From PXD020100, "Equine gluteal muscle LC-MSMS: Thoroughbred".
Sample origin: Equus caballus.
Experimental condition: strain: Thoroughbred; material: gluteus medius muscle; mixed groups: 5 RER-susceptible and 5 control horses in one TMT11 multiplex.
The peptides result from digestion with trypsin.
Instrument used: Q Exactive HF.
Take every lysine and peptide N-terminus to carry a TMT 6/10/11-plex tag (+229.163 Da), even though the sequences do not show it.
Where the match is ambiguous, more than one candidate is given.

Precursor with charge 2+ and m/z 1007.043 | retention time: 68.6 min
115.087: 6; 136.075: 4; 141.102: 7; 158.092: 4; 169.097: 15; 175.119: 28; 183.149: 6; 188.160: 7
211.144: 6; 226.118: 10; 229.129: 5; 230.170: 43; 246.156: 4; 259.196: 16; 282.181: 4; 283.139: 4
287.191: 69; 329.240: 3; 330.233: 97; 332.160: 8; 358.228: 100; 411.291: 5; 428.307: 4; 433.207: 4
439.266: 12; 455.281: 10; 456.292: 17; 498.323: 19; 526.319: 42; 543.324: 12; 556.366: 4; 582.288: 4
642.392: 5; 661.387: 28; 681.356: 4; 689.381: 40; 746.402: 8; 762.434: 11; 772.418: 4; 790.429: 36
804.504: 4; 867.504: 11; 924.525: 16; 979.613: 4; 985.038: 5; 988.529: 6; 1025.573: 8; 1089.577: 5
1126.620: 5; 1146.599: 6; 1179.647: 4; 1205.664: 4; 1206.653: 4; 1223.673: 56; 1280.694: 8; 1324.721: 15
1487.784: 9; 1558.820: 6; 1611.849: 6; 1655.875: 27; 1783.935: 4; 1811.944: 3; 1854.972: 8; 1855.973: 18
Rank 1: GAPAYTPTTGPQVSPLAR
Match confidence: high, 99%
Mods: only the fixed ones
Elemental formula: C87[13C]4H146N23[15N]O27
Calculated mass: 2012.0894 Da
Matched intensity: 89%
Backbone bonds with an ion: 15 of 17
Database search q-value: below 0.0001
Protein: LIM domain binding 3 (LDB3, A0A5F5Q0G6)
Organism: Equus caballus
Order not fixed by the main ion series: P11-Q12, P15-L16
Interpreted peaks: 136.075 (imm. Y), 141.102 (internal AP-CO), 158.092 (y1-NH3), 169.097 (internal AP), 175.119 (y1), 183.149 (internal PL-CO), 211.144 (internal PL), 226.118 (internal PQ), 229.129 (y2-NH3), 230.170 (tag ion), 246.156 (y2), 259.196 (a1), 282.181 (internal PLA), 283.139 (internal GPQ), 287.191 (b1), 330.233 (a2), 332.160 (internal PAY), 358.228 (b2), 433.207 (internal PAYT), 439.266 (y4-NH3), 455.281 (b3), 456.292 (y4), 498.323 (a4), 526.319 (b4), 543.324 (y5), 582.288 (internal PTTGPQ), 642.392 (y6), 661.387 (a5), 689.381 (b5), 762.434 (a6), 772.418 (b6-H2O), 790.429 (b6), 867.504 (y8), 924.525 (y9), 988.529 (b8), 1025.573 (y10), 1089.577 (b9), 1126.620 (y11), 1146.599 (b10), 1205.664 (y12-H2O), 1206.653 (y12-NH3), 1223.673 (y12), 1324.721 (y13), 1487.784 (y14), 1558.820 (y15), 1655.875 (y16)